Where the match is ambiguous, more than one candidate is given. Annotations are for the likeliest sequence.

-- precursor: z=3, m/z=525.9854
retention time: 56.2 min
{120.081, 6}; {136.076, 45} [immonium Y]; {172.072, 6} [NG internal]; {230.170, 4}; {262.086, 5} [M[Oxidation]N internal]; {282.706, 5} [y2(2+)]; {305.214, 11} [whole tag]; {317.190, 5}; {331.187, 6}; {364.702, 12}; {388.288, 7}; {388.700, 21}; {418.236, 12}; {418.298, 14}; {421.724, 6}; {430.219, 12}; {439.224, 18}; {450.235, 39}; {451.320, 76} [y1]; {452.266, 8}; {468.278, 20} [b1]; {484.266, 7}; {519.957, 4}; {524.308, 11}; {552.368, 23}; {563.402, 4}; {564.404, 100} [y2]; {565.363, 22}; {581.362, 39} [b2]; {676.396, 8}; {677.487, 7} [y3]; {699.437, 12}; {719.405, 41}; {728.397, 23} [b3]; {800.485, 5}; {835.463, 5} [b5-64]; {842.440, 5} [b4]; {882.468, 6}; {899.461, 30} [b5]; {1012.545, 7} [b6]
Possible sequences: {"[TMTpro]-YIM[Oxidation]NGIIK[TMTpro]": 0.99}
Mods: a TMTpro tag on the N-terminus, oxidation on M3 and a TMTpro tag on K8
Formula: C60[13C]14H124N12[15N]4O18S
Calculated monoisotopic mass: 1574.9351 Da
Explained intensity: 55%
Bonds covered: 7 of 7
Species: Mus musculus
Termini: one end was not made by the enzyme
Stretches of unproven order: none

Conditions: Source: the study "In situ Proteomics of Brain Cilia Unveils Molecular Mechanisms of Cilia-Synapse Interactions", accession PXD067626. The sample derives from Mus musculus. Sample details: extract: streptavidin-enriched biotinylated proteins; fraction: fraction 9. Proteins were cut into peptides with trypsin. Fragmentation was done with HCD.